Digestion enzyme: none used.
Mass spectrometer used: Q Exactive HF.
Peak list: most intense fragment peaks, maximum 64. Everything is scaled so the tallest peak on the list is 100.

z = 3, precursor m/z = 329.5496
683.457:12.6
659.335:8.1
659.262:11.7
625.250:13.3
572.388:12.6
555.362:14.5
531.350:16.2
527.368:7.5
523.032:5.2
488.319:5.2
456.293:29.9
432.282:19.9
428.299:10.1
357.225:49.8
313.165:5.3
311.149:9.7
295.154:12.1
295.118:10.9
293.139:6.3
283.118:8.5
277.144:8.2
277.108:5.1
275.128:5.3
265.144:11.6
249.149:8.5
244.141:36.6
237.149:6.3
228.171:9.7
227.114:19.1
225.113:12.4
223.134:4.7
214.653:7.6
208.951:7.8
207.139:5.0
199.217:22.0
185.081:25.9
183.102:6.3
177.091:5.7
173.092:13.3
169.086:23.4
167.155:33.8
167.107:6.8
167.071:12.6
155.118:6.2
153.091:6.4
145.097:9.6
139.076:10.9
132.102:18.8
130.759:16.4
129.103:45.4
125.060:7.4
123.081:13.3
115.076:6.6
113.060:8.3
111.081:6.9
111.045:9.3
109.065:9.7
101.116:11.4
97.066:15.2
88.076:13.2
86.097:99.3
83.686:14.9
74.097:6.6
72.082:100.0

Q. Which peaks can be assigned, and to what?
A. 132.102 -> y1 +L; 432.282 -> y4 +KTA; 531.350 -> y5 +V; 244.141 -> b2 +SR; 357.225 -> b3 +L; 456.293 -> b4 +V; 555.362 -> b5 +V; 683.457 -> b6 +K; 227.114 -> b2-NH3; 428.299 -> a4; 527.368 -> a5; 145.097 -> int(TA-CO); 173.092 -> int(TA); 228.171 -> int(VK); 72.082 -> Imm-V; 86.097 -> Imm-L/I

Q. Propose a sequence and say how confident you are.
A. {"SRLVVKTAL": 0.99}

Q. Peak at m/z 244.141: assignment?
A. The ion b2 gives the peak at m/z 244.141; it corresponds to the first 2 residues (SR), charge 1+.

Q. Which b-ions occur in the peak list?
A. b2, b3, b4, b5 and b6.